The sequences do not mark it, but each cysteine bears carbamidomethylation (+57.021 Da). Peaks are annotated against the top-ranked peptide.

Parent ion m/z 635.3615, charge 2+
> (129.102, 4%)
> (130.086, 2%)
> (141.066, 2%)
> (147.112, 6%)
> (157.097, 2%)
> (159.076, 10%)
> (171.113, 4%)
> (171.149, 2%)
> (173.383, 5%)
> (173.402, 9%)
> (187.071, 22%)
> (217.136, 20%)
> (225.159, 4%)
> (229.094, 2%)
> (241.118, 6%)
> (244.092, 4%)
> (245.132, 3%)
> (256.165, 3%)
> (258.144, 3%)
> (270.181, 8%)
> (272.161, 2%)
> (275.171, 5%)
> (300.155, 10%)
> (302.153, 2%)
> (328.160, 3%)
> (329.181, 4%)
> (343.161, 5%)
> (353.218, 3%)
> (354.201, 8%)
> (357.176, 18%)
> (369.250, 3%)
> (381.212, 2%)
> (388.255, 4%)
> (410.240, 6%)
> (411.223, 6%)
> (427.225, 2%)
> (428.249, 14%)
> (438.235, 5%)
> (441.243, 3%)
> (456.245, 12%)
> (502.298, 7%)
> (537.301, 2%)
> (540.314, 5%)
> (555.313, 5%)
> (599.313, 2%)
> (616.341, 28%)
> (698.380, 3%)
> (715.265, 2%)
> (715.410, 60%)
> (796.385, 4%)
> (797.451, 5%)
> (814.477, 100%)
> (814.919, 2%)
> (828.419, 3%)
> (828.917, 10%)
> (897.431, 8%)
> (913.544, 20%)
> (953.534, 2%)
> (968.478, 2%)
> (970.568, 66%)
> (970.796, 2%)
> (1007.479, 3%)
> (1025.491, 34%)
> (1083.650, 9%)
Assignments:
mz,ion
147.11,y1 +K
275.17,y2 +Q
388.26,y3 +L
502.30,y4 +N
616.34,y5 +N
715.41,y6 +V
814.48,y7 +V
913.54,y8 +V
970.57,y9 +G
1083.65,y10 +L
187.07,b2 +GE
300.16,b3 +L
357.18,b4 +G
456.25,b5 +V
555.31,b6 +V
129.10,y1-H2O
130.09,y1-NH3
258.14,y2-NH3
599.31,y5-NH3
698.38,y6-NH3
797.45,y7-NH3
953.53,y9-NH3
438.24,b5-H2O
537.30,b6-H2O
159.08,a2
272.16,a3
329.18,a4
428.25,a5
157.10,int. GV
171.11,int. LG
229.09,int. NN
256.17,int. GVV
270.18,int. LGV
328.16,int. VNN
369.25,int. LGVV
441.24,int. VNNL
First choice: GELGVVVNNLQK
Assignment confidence: 99%
Chemical formula: C55H96N16O18
Calculated mass: 1268.7089 Da
Precursor mass error: -0.3 ppm
Matched intensity: 73%
Protein's organism: Ferrimicrobium acidiphilum
Looks chimeric with: MIGATTLDEYR/2 at m/z 635.31, with b2 245.13, b3 302.15, y6 796.39, y7 897.43, y9 1025.49

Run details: Species sampled: Ferrimicrobium acidiphilum DSM 19497. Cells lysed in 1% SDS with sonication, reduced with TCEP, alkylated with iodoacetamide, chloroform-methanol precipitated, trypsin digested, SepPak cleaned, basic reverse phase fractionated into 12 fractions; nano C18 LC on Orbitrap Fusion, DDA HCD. Recorded for this sample: run type: fraction series; strain: DSM 19497; material: cells; fraction: basic reverse phase fraction 08. Proteolysis was carried out with trypsin. Instrument and fragmentation method: Orbitrap Fusion, HCD.